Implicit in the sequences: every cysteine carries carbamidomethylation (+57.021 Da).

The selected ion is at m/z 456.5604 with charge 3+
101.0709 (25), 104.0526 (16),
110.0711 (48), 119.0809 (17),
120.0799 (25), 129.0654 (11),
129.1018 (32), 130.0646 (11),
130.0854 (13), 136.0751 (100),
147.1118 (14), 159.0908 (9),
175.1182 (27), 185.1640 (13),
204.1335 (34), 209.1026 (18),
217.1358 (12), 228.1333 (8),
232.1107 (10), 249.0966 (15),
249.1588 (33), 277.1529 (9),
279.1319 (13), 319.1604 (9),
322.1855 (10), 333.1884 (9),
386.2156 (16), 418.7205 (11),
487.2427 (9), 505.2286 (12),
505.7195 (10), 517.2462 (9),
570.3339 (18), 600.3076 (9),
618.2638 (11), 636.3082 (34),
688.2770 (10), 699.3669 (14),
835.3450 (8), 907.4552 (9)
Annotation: 147.1118 [y1], 204.1335 [y2], 319.1604 [y3], 129.0654 [b2], 129.1018 [y1-H2O], 130.0854 [y1-NH3], 505.2286 [y8-H2O²⁺], 505.7195 [y8-NH3²⁺], 101.0709 [a2], 110.0711 [imm(H)], 159.0908 [imm(W)]
Hits:
#1 GALVQHQEWDGK (fair)

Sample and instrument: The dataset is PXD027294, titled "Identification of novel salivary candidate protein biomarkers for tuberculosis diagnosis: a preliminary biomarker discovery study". Species of origin: Homo sapiens. Sample conditions: material: saliva. Enzyme used for proteolysis: trypsin. Acquisition: HCD on Q Exactive.